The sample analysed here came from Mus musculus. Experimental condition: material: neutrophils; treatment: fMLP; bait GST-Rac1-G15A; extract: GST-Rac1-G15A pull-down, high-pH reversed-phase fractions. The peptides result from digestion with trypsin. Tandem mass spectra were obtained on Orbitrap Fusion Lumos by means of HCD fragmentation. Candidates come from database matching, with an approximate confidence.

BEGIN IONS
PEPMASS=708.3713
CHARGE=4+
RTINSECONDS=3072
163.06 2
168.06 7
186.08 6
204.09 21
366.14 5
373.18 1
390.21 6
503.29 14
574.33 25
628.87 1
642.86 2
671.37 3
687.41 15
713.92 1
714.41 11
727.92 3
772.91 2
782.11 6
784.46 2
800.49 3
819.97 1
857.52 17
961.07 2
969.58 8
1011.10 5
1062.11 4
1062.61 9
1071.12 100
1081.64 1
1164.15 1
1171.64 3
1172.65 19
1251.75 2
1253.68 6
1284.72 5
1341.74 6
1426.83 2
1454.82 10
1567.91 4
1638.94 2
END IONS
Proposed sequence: KLRN[Glycan:HexNAc2Hex3]LTNQLGLLAINTR
Estimated confidence: 90%
Alternatives: none in contention
Elemental formula: C118H208N30O49
Error: -5.1 ppm
Intensity explained: 80%
Bonds covered: 7 of 16
Residues the ladder does not order: K1-N4, L5-L9, N15-R17
Fragment assignments: y3 (390.21); y4 (503.29); y5 (574.33); y6 (687.41); y7 (800.49); y8 (857.52); y13 (1426.83); y13++ (713.92); b9 (1081.64); b11 (1251.75); y3-NH3 (373.18); oxonium HexNAc-2H2O (168.06); oxonium HexNAc-H2O (186.08); oxonium HexNAc (204.09); oxonium HexHexNAc (366.14); Y1+++ (714.41); Y2+++ (782.11); Y0++ (969.58); Y1++ (1071.12); Y2++ (1172.65); Y3++ (1253.68)